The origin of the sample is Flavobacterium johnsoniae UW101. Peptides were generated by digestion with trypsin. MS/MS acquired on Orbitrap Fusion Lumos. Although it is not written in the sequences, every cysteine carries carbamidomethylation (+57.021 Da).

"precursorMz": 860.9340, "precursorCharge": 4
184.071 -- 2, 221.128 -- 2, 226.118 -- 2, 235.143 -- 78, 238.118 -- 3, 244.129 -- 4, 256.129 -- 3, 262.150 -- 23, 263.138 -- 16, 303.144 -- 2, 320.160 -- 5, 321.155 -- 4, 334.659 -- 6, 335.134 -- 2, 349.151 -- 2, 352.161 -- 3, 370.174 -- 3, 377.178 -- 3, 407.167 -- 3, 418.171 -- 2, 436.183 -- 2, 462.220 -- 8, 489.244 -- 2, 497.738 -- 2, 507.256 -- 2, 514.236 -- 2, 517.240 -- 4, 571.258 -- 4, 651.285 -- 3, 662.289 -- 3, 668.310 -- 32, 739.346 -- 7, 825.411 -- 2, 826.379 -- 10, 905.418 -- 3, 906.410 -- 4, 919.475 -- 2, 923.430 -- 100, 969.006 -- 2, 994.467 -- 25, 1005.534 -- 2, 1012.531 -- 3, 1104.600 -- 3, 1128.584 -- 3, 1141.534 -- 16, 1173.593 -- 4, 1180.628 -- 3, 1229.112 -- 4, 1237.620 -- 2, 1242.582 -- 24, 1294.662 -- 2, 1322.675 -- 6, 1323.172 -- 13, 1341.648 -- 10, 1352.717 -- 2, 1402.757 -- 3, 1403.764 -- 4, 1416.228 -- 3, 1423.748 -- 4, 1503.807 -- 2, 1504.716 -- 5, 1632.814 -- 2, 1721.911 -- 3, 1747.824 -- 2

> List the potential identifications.
YVGSGFSVGLQGSVNKIDKYVTFAPSAPGHDSR 0.99

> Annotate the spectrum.
262.150 y2 | 377.178 y3 | 514.236 y4 | 571.258 y5 | 668.310 y6 | 334.659 y6(2+) | 739.346 y7 | 370.174 y7(2+) | 826.379 y8 | 923.430 y9 | 462.220 y9(2+) | 994.467 y10 | 497.738 y10(2+) | 1141.534 y11 | 1242.582 y12 | 1341.648 y13 | 1504.716 y14 | 1632.814 y15 | 1747.824 y16 | 1173.593 y22(2+) | 1237.620 y23(2+) | 825.411 y23(3+) | 1322.675 y25(2+) | 263.138 b2 | 320.160 b3 | 969.006 b19(2+) | 651.285 y6-NH3 | 905.418 y9-H2O | 906.410 y9-NH3 | 1229.112 y23-NH3(2+) | 235.143 a2 | 226.118 internal APG | 238.118 internal APS-H2O | 244.129 internal DK | 256.129 internal APS | 349.151 internal GSGF | 407.167 internal PGHD | 1323.172 y25(2+) 13C

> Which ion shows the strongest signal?
m/z 923.430 is y9: the last 9 residues (PSAPGHDSR), charge 1+.

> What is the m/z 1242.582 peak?
m/z 1242.582 represents y12, namely the last 12 residues (TFAPSAPGHDSR), charge 1+.

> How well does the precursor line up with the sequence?
Expected m/z 860.9363; deviation -2.7 ppm.